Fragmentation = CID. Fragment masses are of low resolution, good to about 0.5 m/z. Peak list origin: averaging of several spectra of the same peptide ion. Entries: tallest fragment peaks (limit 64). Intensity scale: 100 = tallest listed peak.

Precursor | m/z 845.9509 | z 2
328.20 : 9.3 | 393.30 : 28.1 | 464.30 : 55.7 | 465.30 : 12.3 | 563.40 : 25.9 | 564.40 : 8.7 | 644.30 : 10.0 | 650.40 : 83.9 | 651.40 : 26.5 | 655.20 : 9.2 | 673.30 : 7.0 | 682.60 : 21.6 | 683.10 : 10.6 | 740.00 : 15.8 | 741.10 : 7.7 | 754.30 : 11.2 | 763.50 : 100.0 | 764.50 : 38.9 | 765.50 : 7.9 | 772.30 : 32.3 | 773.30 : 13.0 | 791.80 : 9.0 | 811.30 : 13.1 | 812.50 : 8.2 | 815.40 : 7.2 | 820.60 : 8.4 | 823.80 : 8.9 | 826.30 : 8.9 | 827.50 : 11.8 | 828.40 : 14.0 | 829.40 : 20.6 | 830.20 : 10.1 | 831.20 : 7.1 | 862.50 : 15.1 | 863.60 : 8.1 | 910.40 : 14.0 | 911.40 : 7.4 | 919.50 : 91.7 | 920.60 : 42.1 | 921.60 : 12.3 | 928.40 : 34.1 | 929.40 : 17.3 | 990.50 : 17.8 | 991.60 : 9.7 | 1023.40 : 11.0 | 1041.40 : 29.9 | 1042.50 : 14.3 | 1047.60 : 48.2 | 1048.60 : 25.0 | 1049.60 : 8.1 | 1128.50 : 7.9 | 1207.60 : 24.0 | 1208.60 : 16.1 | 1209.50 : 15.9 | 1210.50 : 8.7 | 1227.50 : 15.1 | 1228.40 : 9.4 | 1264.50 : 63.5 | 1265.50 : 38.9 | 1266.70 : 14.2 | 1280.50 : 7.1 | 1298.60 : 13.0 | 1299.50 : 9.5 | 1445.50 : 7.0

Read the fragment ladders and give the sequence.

A precursor at m/z 845.9509 with charge 2+ means a neutral mass of 1689.887 Da.

Stepping through the y ions from the C-terminus, beginning from water plus a proton (19.018):
y? 393.30: +374.28 = a stretch of undetermined residues
y? 464.30: +71.00 = A
y? 563.40: +99.10 = V
y? 650.40: +87.00 = S
y? 763.50: +113.10 = L/I
y? 862.50: +99.00 = V
y? 919.50: +57.00 = G
y? 990.50: +71.00 = A
y? 1047.60: +57.10 = G
y? 1207.60: +160.00 = a gap that could be C + G
y? 1264.50: +56.90 = G
Going from the last y ion to the whole peptide (MH+): 426.39 = a stretch of undetermined residues

Stepping through the b ions from the N-terminus, beginning from a proton (1.007):
b? 328.20: +327.19 = a stretch of undetermined residues
b? 644.30: +316.10 = a stretch of undetermined residues
b? 772.30: +128.00 = a gap that could be K/Q, or A + G
b? 829.40: +57.10 = G
b? 928.40: +99.00 = V
b? 1041.40: +113.00 = L/I
b? 1128.50: +87.10 = S
b? 1227.50: +99.00 = V
b? 1298.60: +71.10 = A
b? 1445.50: +146.90 = F
The whole peptide (MH+ - H2O) lies 227.38 above the last b ion, matching a gap that could be A + R, or K/Q + V, or L/I + N

Joining the ladders at b 328.20 and y 1264.50: 99.20 = V

These steps get as far as <gap 327.19>VG<gap 160.00>GAGVLSVAF<gap 227.38>, leaving the gaps open. Each L may be isoleucine.

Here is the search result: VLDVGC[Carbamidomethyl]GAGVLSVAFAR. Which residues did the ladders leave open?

VLD accounts for the 327.19 gap (calc. 327.179).
C[Carbamidomethyl] accounts for the 160.00 gap (calc. 160.031).
AR accounts for the 227.38 gap (calc. 227.138).
Calculated mass 1689.887 Da; observed 1689.887 Da.

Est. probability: 99%
Identified fragments: 393.30 is y3 | 464.30 is y4 | 563.40 is y5 | 650.40 is y6 | 763.50 is y7 | 862.50 is y8 | 919.50 is y9 | 990.50 is y10 | 1047.60 is y11 | 1207.60 is y12 | 1264.50 is y13 | 682.60 is y14^2+ | 740.00 is y15^2+ | 328.20 is b3 | 644.30 is b6 | 772.30 is b8 | 829.40 is b9 | 928.40 is b10 | 1041.40 is b11 | 1128.50 is b12 | 1227.50 is b13 | 1298.60 is b14 | 1445.50 is b15 | 754.30 is b8-H2O | 811.30 is b9-H2O | 910.40 is b10-H2O | 1023.40 is b11-H2O | 1280.50 is b14-H2O | 673.30 is a7 | 465.30 is y4 13C | 564.40 is y5 13C | 651.40 is y6 13C | 764.50 is y7 13C | 773.30 is b8 13C | 863.60 is y8 13C | 911.40 is b10-H2O 13C | 920.60 is y9 13C | 929.40 is b10 13C | 991.60 is y10 13C | 1042.50 is b11 13C | 1048.60 is y11 13C | 1208.60 is y12 13C | 1228.40 is b13 13C | 1265.50 is y13 13C | 1299.50 is b14 13C